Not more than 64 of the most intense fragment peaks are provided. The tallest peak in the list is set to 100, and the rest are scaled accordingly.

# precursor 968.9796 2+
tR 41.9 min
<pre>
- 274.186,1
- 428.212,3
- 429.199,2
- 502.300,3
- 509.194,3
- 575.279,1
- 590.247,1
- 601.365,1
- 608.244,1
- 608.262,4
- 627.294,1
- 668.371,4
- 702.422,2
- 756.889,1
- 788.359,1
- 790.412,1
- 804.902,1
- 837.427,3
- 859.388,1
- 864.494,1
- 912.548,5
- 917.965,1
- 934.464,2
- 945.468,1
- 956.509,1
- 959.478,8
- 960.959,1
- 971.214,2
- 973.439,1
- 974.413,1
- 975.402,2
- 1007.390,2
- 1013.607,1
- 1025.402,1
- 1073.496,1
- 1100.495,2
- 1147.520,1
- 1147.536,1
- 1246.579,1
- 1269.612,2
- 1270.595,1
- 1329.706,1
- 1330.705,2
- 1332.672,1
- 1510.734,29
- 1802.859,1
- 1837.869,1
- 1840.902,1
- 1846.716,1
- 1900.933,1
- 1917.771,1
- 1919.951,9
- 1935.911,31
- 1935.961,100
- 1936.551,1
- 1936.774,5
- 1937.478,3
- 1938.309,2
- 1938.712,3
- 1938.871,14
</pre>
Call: TYDEVSDNTPITVEVVR, strong, 90%
PTMs: none
Calculated mass: 1935.9426 Da
Precursor error: +1.1 ppm
Backbone bonds with an ion: 8 of 16
What each peak is:
912.548  y8
608.262  b5
509.194  b4
502.300  y4
702.422  y6
1007.390  b9-H2O
1025.402  b9
1329.706  y12
1013.607  y9
601.365  y5
590.247  b5-H2O
274.186  y2

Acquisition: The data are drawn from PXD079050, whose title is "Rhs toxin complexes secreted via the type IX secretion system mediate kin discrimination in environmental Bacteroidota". The sample was sourced from Chryseobacterium nematophagum. Experimental condition: material: culture supernatant (secreted proteins); time: overnight culture; extract: TCA precipitation. The digest was prepared with trypsin. Instrument | timsTOF HT.